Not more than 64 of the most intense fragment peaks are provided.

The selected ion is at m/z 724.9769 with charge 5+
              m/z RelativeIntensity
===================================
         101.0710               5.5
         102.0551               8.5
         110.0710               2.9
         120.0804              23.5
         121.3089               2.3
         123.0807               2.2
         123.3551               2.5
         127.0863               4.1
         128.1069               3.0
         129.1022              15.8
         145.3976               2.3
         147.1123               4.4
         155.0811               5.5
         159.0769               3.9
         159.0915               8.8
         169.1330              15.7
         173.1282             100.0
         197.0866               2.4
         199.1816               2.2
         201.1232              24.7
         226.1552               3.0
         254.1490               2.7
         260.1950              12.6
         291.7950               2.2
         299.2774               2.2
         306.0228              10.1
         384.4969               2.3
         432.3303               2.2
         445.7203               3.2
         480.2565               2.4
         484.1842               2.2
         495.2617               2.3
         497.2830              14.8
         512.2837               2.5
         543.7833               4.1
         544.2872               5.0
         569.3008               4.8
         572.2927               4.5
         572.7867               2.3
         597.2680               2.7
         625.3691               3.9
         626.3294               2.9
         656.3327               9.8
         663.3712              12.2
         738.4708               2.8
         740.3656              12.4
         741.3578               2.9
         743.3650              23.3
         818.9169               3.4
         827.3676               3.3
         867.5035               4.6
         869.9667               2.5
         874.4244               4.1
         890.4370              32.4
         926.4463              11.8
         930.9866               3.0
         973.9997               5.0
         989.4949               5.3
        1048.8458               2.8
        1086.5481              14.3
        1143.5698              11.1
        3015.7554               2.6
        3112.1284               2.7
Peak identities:
147.1123: y1
260.1950: y2
512.2837: y4
569.3008: y5
656.3327: y6
743.3650: y7
890.4370: y8
445.7203: y8^2+
989.4949: y9
495.2617: y9^2+
1086.5481: y10
543.7833: y10^2+
1143.5698: y11
572.2927: y11^2+
201.1232: b2
926.4463: b17^2+
129.1022: y1-H2O
973.9997: b18-H2O^2+
173.1282: a2
127.0863: GP-CO internal
155.0811: GP internal
159.0769: SA internal
254.1490: GPV internal
101.0710: imm Q
102.0551: imm E
110.0710: imm H
120.0804: imm F
544.2872: y10^2+ iso1
Peptide call: SLQSDILHDADSNDLKVIIISAEGPVFSSGHDLK - fairly confident, 90%
Bonds covered: 12 of 33
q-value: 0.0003
Source protein: Enoyl-CoA hydratase domain-containing protein 3, mitochondrial (ECHDC3, Q96DC8)
Taxon: Homo sapiens
Neutral mass: 3619.848 Da

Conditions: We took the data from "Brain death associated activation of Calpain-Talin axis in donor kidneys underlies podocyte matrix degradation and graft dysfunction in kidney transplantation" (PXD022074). In terms of species, the sample is from Homo sapiens. Conditions of this sample: run type: fraction series; material: kidney cortex biopsy, pooled; fraction: gel slice 18. Protein cleavage by trypsin. Measured on Q Exactive HF.